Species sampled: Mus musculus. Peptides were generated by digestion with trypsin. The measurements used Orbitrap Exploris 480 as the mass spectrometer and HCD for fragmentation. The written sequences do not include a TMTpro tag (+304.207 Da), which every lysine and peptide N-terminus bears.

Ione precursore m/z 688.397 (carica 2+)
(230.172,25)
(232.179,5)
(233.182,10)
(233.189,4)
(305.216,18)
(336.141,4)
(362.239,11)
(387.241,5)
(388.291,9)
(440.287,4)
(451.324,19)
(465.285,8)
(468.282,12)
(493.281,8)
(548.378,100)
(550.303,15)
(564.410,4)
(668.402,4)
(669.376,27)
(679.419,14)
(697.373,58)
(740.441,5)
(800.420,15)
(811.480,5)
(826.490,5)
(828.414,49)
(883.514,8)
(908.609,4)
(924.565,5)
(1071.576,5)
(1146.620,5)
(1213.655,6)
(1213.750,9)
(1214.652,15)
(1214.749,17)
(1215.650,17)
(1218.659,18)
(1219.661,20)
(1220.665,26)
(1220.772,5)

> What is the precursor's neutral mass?
First m/z − 1.00728, then × 2: 1374.779 Da.

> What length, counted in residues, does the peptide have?
A total of 7 residues.

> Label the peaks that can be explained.
cleaved tag 305.216
internal MGF 336.141
b1 362.239
y1 451.324
a2 465.285
b2 493.281
y2 548.378
b3 550.303
a4 669.376
y3 679.419
b4 697.373
a5 800.420
y4 826.490
b5 828.414
y5 883.514

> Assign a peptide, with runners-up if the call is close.
GMGFMPK
Probability correct: 0.99

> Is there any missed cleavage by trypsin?
The peptide contains none.